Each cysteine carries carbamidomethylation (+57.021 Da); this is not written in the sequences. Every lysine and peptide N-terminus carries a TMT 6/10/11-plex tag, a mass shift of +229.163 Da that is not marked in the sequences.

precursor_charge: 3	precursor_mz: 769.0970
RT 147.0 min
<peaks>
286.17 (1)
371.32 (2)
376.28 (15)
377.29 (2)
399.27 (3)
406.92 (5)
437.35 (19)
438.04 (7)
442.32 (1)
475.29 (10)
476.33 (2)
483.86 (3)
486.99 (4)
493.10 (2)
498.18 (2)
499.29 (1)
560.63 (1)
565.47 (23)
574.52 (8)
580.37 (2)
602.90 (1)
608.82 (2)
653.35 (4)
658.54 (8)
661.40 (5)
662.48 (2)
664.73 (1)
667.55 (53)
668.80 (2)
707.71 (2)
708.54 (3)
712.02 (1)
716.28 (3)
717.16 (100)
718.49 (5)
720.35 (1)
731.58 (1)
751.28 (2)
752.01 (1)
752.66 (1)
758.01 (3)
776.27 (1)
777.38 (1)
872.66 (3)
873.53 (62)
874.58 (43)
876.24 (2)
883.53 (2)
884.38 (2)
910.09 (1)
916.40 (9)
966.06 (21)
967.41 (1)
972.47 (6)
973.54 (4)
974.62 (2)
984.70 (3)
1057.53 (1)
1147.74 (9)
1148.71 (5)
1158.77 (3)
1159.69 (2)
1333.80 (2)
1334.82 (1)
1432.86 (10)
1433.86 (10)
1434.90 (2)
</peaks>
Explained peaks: y1 at 376.28, y2 at 475.29, y5 at 873.53, y5 2+ at 437.35, y6 at 972.47, y6 2+ at 486.99, y7 at 1158.77, b8 at 984.70, b9 at 1147.74, b9 2+ at 574.52, b10 2+ at 667.55, b11 at 1432.86, b11 2+ at 717.16, b14 2+ at 916.40, b8-H2O 2+ at 483.86, b9-H2O 2+ at 565.47, b10-H2O 2+ at 658.54, y1 iso1 at 377.29, y2 iso1 at 476.33, y5 iso1 at 874.58, y6 iso1 at 973.54, b9 iso1 at 1148.71, y7 iso1 at 1159.69, b11 iso1 at 1433.86
Rank 1: LVANNAATYWVPDWVK
Match confidence: 99%
Runners-up: none found
Backbone bonds with an ion: 6 of 15 | Protein match: isoleucine--tRNA ligase (PAPYR_809, A0ABQ8UWE3) | Residues: 427-442 | Taxon: Paratrimastix pyriformis | Order taken from the database: L1-T8, P12-W14

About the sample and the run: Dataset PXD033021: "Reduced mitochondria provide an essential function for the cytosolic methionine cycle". This one is from Paratrimastix pyriformis. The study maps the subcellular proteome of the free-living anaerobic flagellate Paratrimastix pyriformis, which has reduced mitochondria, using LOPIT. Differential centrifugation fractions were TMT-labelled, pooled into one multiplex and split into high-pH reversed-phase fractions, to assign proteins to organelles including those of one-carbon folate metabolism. Sample conditions: material: cells; tmt channels: differential centrifugation subcellular fractions (LOPIT). Proteolysis: trypsin. Spectra were recorded on Orbitrap Fusion using CID fragmentation. Low-resolution MS/MS; allow 0.5 m/z on fragment masses.